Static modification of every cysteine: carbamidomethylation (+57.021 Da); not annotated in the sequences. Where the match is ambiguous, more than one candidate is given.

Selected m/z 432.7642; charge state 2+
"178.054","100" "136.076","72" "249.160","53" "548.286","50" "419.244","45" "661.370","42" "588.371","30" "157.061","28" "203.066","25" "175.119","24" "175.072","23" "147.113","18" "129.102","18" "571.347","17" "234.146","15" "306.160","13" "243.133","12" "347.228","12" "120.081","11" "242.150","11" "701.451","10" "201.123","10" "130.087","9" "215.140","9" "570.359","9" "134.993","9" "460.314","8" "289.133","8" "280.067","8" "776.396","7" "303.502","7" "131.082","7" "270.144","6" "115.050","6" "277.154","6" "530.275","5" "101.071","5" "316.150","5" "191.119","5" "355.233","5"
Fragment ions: [(147.113, "y1"), (234.146, "y2"), (347.228, "y3"), (460.314, "y4"), (588.371, "y5"), (701.451, "y6"), (277.154, "b2"), (129.102, "y1-H2O"), (130.087, "y1-NH3"), (570.359, "y5-H2O"), (571.347, "y5-NH3"), (249.160, "a2"), (355.233, "IQI internal"), (101.071, "Q immonium"), (136.076, "Y immonium")]
Leading candidate: YIQIISK
Assignment confidence: 99%
Monoisotopic mass: 863.5117 Da
Error: +2.5 ppm
Intensity explained: 38%
From protein: Pyruvate kinase (pyk, A0ABT6TFE9)
Position in protein: 212-218
Measured neutral mass: 863.514 Da
Residues the ladder does not order: none

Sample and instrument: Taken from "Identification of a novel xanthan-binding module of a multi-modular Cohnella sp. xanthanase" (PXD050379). This one is from Cohnella sp. Sample details: strain: 56 VKM B-36720; genome: JAZDQE000000000; material: culture supernatant (secretome); extract: in-gel tryptic digest. Peptides were generated by digestion with trypsin. Mass spectrometer: Q Exactive HF. Fragmentation method: HCD.